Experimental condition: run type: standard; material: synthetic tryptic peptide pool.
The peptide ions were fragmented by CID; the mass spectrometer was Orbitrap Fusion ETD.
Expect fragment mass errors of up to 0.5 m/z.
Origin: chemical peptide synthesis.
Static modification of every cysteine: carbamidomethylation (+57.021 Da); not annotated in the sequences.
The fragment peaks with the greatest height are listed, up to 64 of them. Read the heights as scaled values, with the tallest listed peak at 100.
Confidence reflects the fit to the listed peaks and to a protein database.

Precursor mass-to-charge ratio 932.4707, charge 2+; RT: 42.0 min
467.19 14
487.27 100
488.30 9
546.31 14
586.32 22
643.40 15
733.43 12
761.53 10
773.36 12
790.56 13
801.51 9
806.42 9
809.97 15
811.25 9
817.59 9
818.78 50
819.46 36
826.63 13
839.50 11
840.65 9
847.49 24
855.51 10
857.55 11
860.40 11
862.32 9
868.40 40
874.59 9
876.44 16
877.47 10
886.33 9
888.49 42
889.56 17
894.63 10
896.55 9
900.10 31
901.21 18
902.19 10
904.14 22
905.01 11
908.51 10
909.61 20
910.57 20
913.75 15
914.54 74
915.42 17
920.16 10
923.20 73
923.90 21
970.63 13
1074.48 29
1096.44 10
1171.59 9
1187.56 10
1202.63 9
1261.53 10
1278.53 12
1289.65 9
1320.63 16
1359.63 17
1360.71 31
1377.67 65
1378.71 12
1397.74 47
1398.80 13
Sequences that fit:
#1 GLGAEFSQNLNFVPSQR, 0.99
PTMs: none
Formula: C82H126N24O26
Theoretical neutral mass: 1862.9275 Da
Cleavages seen: 8 of 16
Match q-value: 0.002
Specificity: one end was not made by the enzyme
Matched peaks: 487.27 y4, 923.20 p-H2O++, 1377.67 b13, 818.78 y14++, 1074.48 y9, 847.49 y7 or y15++, 586.32 y5, 904.14 y16++, 1359.63 b13-H2O, 876.44 a9, 1378.71 b13 M+1, 773.36 b8-NH3, 1278.53 b12, 733.43 y6, 1261.53 b12-NH3, 1202.63 y10, 886.33 b9-H2O, 1289.65 y11, 488.30 y4 M+1